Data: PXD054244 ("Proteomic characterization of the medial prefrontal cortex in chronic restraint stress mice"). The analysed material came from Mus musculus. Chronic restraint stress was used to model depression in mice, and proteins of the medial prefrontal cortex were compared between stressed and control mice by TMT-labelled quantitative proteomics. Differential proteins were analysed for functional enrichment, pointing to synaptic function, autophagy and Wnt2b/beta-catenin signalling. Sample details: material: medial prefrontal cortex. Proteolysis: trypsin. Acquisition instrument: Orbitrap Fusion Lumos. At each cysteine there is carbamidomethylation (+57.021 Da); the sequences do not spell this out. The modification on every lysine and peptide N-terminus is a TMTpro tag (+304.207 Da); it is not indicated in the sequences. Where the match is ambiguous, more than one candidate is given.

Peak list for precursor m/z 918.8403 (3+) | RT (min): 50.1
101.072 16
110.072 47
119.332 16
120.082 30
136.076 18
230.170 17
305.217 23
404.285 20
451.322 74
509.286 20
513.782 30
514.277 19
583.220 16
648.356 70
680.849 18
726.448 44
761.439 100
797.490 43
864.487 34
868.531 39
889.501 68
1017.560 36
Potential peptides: {"VEDIQQNNDVVQSLAAFQK": "firm"}
Modifications: only the fixed ones
Molecular formula: C108[13C]14H198N28[15N]4O39
Precursor error: +5.3 ppm
Matched intensity: 71%
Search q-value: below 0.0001
Protein match: Bifunctional apoptosis regulator (Bfar, Q8R079)
Species: Mus musculus
Neutral mass: 2753.499 Da
Residues whose order the peaks leave open: E2-D3, N7-L14, F17-Q18
Fragment annotation: 101.072 imm. Q; 120.082 imm. F; 305.217 cleaved tag; 404.285 b1; 451.322 y1; 648.356 b3; 726.448 y3; 761.439 b4; 797.490 y4; 868.531 y5; 889.501 b5; 1017.560 b6